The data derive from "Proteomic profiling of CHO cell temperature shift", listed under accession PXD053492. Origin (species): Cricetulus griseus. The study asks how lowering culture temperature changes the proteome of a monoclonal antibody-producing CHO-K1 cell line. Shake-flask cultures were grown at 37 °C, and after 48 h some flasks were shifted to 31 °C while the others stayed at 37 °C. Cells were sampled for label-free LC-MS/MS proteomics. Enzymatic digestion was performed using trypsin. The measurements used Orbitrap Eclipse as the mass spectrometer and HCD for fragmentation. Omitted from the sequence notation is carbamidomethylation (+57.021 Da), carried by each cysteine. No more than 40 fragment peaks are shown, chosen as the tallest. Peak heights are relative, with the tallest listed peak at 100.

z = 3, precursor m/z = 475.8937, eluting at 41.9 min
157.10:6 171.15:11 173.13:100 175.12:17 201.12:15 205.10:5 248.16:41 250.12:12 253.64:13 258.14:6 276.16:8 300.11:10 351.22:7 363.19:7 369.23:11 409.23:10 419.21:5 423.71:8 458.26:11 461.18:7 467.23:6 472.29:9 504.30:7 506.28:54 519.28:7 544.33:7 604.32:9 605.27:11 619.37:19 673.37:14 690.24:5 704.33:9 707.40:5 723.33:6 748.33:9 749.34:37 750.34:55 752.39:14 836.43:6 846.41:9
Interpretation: NM[Oxidation]AQCSVLPPRH 90%
Mods: oxidation on M2
Elemental formula: C58H96N20O18S2
Precursor error: -4.2 ppm
Matched intensity: 18%
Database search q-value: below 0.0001
Precursor neutral mass: 1424.659 Da
Ions assigned: y4++ 253.64, y3 409.23, b4 461.18, y4 506.28, y5 619.37, b6-H2O 690.24